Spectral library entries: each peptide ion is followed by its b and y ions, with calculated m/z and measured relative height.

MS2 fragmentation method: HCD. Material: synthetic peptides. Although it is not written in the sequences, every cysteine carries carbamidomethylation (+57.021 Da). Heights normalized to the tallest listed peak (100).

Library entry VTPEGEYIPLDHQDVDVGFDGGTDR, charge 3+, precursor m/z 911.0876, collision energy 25
```
175.119, 3 <y1>
201.123, 24 <b2>
427.219, 1 <b4>
505.237, 15 <y5>
613.283, 2 <b6>
620.263, 4 <y6>
690.805, 3 <y13^2>
759.334, 12 <y14^2>
767.332, 4 <y7>
776.346, 3 <b7>
797.873, 3 <b14^2>
816.848, 4 <y15^2>
824.353, 21 <y8>
873.390, 1 <y16^2>
889.430, 8 <b8>
921.916, 100 <y17^2>
923.422, 13 <y9>
978.458, 22 <y18^2>
1038.449, 12 <y10>
1059.990, 23 <y19^2>
1124.511, 8 <y20^2>
1137.517, 6 <y11>
1153.022, 52 <y21^2>
1217.543, 13 <y22^2>
1252.544, 8 <y12>
1266.070, 72 <y23^2>
1380.603, 3 <y13>
1517.661, 3 <y14>
1842.825, 4 <y17>
```

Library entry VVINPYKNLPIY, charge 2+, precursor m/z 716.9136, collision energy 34
```
182.081, 17 <y1>
199.144, 100 <b2>
295.165, 10 <y2>
312.228, 13 <b3>
392.218, 31 <y3>
407.745, 1 <b7^2>
426.271, 8 <b4>
455.755, 1 <y7^2>
464.766, 1 <b8^2>
504.282, 10 <y8^2>
505.302, 4 <y4>
521.308, 1 <b9^2>
523.324, 1 <b5>
561.303, 1 <y9^2>
569.835, 1 <b10^2>
619.345, 1 <y5>
686.387, 2 <b6>
747.440, 4 <y6>
814.482, 3 <b7>
910.503, 4 <y7>
928.525, 8 <b8>
1007.556, 12 <y8>
1041.609, 8 <b9>
1121.599, 2 <y9>
1138.662, 1 <b10>
1234.683, 1 <y10>
1251.746, 1 <b11>
```

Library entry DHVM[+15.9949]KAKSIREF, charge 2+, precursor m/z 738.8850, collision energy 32
```
253.093, 100 <b2>
352.162, 63 <b3>
451.230, 7 <y3>
499.197, 11 <b4>
563.308, 10 <y9^2>
564.314, 4 <y4>
591.824, 6 <b10^2>
612.842, 31 <y10^2>
651.346, 22 <y5>
656.346, 15 <b11^2>
681.372, 66 <y11^2>
779.441, 23 <y6>
826.424, 6 <b7>
850.478, 36 <y7>
978.573, 35 <y8>
1125.609, 29 <y9>
1224.677, 12 <y10>
```

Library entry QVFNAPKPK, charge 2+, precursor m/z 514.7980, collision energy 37
```
147.113, 17 <y1>
228.134, 13 <b2>
244.166, 100 <y2>
372.261, 22 <y3>
375.203, 3 <b3>
393.219, 2 <b7^2>
401.235, 2 <y7^2>
441.745, 1 <b8^2>
469.313, 39 <y4>
540.350, 25 <y5>
654.393, 26 <y6>
785.430, 2 <b7>
801.462, 49 <y7>
882.483, 2 <b8>
900.530, 5 <y8>
```

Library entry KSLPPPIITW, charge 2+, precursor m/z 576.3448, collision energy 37
```
205.097, 100 <y1>
262.166, 14 <b5^2>
306.145, 95 <y2>
310.692, 12 <b6^2>
329.218, 8 <b3>
426.271, 19 <b4>
523.324, 22 <b5>
620.377, 6 <b6>
629.366, 2 <y5>
726.419, 17 <y6>
733.461, 64 <b7>
823.471, 9 <y7>
846.545, 24 <b8>
947.592, 9 <b9>
```

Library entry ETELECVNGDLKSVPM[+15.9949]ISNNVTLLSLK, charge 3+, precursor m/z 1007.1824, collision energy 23
```
147.113, 6 <y1>
231.098, 4 <b2>
347.229, 8 <y3>
360.140, 17 <b3>
460.313, 6 <y4>
473.224, 9 <b4>
602.267, 11 <b5>
674.445, 6 <y6>
723.405, 100 <y13^2>
861.366, 4 <b7>
880.503, 7 <y16^2>
887.556, 6 <y8>
937.045, 6 <y17^2>
1001.599, 6 <y9>
1023.069, 14 <y19^2>
1080.091, 29 <y20^2>
1088.631, 17 <y10>
1129.625, 15 <y21^2>
1201.715, 9 <y11>
1209.640, 33 <y22^2>
1274.161, 20 <y23^2>
1330.703, 7 <y24^2>
1445.803, 50 <y13>
1574.737, 19 <b14>
1631.904, 5 <y15>
```

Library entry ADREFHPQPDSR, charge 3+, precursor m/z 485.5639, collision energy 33
```
175.119, 18 <y1>
187.071, 4 <b2>
262.151, 99 <y2>
343.172, 3 <b3>
350.175, 64 <y6^2>
377.178, 3 <y3>
378.675, 19 <b6^2>
427.201, 6 <b7^2>
472.215, 10 <b4>
474.231, 100 <y4>
491.230, 32 <b8^2>
492.238, 9 <y8^2>
597.270, 32 <b10^2>
602.289, 15 <y5>
619.283, 19 <b5>
699.342, 30 <y6>
756.342, 93 <b6>
```

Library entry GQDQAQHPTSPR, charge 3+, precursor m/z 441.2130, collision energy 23
```
186.087, 18 <b2>
279.156, 6 <y5^2>
301.114, 3 <b3>
347.685, 6 <y6^2>
447.233, 11 <y8^2>
511.262, 10 <y9^2>
557.304, 9 <y5>
568.776, 100 <y10^2>
694.363, 3 <y6>
```

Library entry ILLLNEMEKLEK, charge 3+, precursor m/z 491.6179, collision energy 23
```
147.113, 1 <y1>
227.175, 17 <b2>
276.155, 1 <y2>
340.259, 2 <b3>
389.239, 1 <y3>
453.344, 1 <b4>
453.734, 1 <y7^2>
510.755, 5 <y8^2>
517.334, 1 <y4>
567.297, 14 <y9^2>
623.839, 100 <y10^2>
646.377, 1 <y5>
663.870, 1 <b11^2>
680.381, 29 <y11^2>
696.429, 1 <b6>
777.417, 1 <y6>
906.460, 1 <y7>
1020.503, 2 <y8>
1133.587, 1 <y9>
```